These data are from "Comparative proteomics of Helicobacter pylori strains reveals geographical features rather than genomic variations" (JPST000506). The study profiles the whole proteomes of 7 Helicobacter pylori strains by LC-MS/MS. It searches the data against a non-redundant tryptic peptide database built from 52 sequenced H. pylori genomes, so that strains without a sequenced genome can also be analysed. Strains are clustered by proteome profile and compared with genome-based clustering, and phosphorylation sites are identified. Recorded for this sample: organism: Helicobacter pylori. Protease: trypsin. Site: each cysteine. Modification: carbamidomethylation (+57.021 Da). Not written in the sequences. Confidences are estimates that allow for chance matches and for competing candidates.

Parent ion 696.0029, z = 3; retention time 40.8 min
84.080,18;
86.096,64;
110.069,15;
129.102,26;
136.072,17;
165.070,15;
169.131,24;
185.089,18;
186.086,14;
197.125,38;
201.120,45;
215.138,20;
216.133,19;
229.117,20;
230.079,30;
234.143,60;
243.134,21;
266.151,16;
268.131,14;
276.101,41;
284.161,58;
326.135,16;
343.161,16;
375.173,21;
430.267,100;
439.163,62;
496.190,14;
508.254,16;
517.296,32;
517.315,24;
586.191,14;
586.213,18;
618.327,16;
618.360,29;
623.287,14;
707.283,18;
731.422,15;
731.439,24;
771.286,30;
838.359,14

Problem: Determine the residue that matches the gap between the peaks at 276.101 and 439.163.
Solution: Gap of 163.062 observed, consistent with residue mass 163.063 for tyrosine (Y).

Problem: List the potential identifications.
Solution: M(+15.99)QYM(+15.99)GQLNDLEITSPVSK (99%)

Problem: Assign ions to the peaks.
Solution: imm(K-NH3) = 84.080, imm(L/I) = 86.096, y1-H2O = 129.102, PV-CO internal = 169.131, SP internal = 185.089, GQ internal = 186.086, PV internal = 197.125, DL-CO internal = 201.120, IT internal = 215.138, y2-H2O = 216.133, DL internal = 229.117, ND internal = 230.079, y2 = 234.143, LE internal = 243.134, SPV-H2O internal = 266.151, b2 = 276.101, SPV internal = 284.161, LND internal = 343.161, y4 = 430.267, b3 = 439.163, QYM(+15.99)G internal = 496.190, y5 = 517.296, b4 = 586.191, y6 = 618.360, b6-CH4SO = 707.283, y7 = 731.422, b6 = 771.286

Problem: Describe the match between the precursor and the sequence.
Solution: Error in ppm: +5.3 (calculated m/z 695.9992).

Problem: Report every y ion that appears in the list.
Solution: y2, y4, y5, y6 and y7.